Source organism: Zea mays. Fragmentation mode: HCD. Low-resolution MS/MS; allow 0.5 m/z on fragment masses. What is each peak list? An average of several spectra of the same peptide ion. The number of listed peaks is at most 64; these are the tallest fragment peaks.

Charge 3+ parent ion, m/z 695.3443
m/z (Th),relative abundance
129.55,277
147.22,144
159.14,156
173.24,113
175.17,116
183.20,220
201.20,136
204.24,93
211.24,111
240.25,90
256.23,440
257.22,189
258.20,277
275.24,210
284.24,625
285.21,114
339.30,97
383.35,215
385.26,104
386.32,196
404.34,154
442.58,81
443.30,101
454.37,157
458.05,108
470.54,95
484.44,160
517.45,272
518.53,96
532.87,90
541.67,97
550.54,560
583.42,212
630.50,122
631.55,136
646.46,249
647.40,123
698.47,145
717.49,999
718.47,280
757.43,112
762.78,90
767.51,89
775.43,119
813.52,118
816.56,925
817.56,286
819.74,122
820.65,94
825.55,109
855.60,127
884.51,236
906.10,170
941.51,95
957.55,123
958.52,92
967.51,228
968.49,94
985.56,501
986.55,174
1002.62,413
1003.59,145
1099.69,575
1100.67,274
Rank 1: PLKDEDDATPWVAEIEQK (confident, 99%)
Mods: none; Elemental formula: C92H142N22O33; Calculated mass: 2083.0110 Da; Bonds covered: 16 of 17
Peak assignments:
m/z 147.22: y1
m/z 159.14: Imm-W
m/z 183.20: a2
m/z 211.24: b2
m/z 258.20: y2-NH3
m/z 275.24: y2
m/z 339.30: b3
m/z 386.32: y3-H2O
m/z 404.34: y3
m/z 454.37: b4
m/z 484.44: b9-H2O^2+
m/z 517.45: y4
m/z 518.53: y4 iso1
m/z 532.87: b10-H2O^2+
m/z 550.54: y9^2+
m/z 583.42: b5
m/z 646.46: y5
m/z 647.40: y5 iso1
m/z 698.47: b6
m/z 717.49: y6
m/z 718.47: y6 iso1
m/z 775.43: b14-H2O^2+
m/z 813.52: b7
m/z 816.56: y7
m/z 817.56: y7 iso1
m/z 884.51: b8
m/z 967.51: b9-H2O
m/z 968.49: b9-H2O iso1
m/z 985.56: b9
m/z 986.55: b9 iso1
m/z 1002.62: y8
m/z 1003.59: y8 iso1
m/z 1099.69: y9
m/z 1100.67: y9 iso1